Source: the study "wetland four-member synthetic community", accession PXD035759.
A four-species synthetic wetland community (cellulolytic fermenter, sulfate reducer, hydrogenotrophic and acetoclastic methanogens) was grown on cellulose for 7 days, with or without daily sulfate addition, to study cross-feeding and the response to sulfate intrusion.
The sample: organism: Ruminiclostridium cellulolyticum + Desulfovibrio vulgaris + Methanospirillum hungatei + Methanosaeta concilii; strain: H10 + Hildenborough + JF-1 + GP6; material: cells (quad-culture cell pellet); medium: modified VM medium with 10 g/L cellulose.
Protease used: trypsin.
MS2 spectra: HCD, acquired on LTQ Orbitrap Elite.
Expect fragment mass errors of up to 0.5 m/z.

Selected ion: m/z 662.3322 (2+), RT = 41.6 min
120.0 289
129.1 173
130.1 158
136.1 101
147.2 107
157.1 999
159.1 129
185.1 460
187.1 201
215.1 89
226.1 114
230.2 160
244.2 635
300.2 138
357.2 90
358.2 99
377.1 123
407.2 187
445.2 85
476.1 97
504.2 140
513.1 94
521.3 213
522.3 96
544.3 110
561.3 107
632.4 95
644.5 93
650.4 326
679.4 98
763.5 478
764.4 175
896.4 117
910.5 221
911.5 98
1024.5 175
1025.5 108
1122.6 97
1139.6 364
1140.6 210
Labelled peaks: 147.2 (y1 +K); 244.2 (y2 +P); 407.2 (y3 +Y); 521.3 (y4 +N); 650.4 (y5 +E); 763.5 (y6 +L); 910.5 (y7 +F); 1024.5 (y8 +N); 1139.6 (y9 +D); 185.1 (b2 +AL); 300.2 (b3 +D); 561.3 (b5 +NF); 129.1 (y1-H2O); 226.1 (y2-H2O); 632.4 (y5-H2O); 1122.6 (y9-NH3); 544.3 (b5-NH3); 157.1 (a2); 120.0 (immonium F); 136.1 (immonium Y); 522.3 (y4+i); 764.4 (y6+i); 911.5 (y7+i); 1025.5 (y8+i); 1140.6 (y9+i)
Candidates, best first:
1. ALDNFLENYPK | very high, 99%
PTMs: none | Chemical formula: C61H90N14O19 | Error: -0.6 ppm | Share of listed intensity explained: 77% | Bond coverage: 9 of 10 | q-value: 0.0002 | From protein: Collagenase and related protease-like protein (Ccel_1040, B8I9E2) | Location: 297-307 | Protein's organism: Ruminiclostridium cellulolyticum | Neutral mass: 1322.650 Da | Stretches of unproven order: A1-L2